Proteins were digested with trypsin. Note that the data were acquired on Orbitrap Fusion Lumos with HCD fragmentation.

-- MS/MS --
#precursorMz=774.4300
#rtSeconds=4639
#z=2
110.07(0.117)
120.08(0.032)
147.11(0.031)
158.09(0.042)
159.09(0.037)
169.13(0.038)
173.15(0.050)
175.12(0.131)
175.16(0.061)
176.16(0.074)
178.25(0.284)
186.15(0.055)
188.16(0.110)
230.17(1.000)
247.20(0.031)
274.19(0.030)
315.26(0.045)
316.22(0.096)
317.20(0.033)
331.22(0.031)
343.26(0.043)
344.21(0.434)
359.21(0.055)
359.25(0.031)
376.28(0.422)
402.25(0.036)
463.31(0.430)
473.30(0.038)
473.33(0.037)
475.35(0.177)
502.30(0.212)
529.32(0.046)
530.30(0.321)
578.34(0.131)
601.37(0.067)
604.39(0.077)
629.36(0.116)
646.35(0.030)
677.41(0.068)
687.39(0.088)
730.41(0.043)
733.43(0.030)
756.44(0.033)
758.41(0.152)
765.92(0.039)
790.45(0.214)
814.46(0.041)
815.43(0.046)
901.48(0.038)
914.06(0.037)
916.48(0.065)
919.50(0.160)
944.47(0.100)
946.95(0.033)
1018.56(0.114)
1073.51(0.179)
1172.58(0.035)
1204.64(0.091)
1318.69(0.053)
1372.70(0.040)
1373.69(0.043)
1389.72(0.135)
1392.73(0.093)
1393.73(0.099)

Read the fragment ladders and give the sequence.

With a charge of 2+, the precursor at m/z 774.4300 amounts to 1546.845 Da as a neutral molecule.

The y series goes from the C-terminus, and its starting value is water plus a proton (19.018):
y1 376.28: +357.26 = K(+229.16)
y2 475.35: +99.07 = V
y3 604.39: +129.04 = E
y4 733.43: +129.04 = E
y5 790.45: +57.02 = G
y6 919.50: +129.05 = tentatively E
y7 1018.56: +99.06 = V
y8 1204.64: +186.08 = W
Subtracting the last y ion from MH+: 343.21 = N with the terminal +229.16

The b series is read from the N-terminus and starts from a proton (1.007):
b1 344.21: +343.20 = N with the terminal +229.16
b2 530.30: +186.09 = W
b3 629.36: +99.06 = V
b4 758.41: +129.05 = tentatively E
b5 815.43: +57.02 = G
b6 944.47: +129.04 = E
b7 1073.51: +129.04 = E
b8 1172.58: +99.07 = V
Last b ion to whole peptide (MH+, less water): 357.26 = K(+229.16)

Result: [TMT6plex]-NWV[gap 129.05]GEEVK[TMT6plex], incomplete where a mass is shown.

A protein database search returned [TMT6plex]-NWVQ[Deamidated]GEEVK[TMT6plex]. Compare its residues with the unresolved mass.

Gap 129.05 -> Q[Deamidated] (129.043)
The whole peptide comes to 1546.840 Da, against 1546.845 measured.

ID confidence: 0.99
Labelled peaks:
  159.09 immonium W
  230.17 tag ion
  316.22 a1
  344.21 b1
  359.25 y1-NH3
  376.28 y1
  475.35 y2
  502.30 a2
  530.30 b2
  601.37 a3
  604.39 y3
  629.36 b3
  730.41 a4
  733.43 y4
  758.41 b4
  765.92 precursor-NH3^2
  790.45 y5
  815.43 b5
  901.48 y6-H2O
  916.48 a6
  919.50 y6
  944.47 b6
  1018.56 y7
  1073.51 b7
  1172.58 b8
  1204.64 y8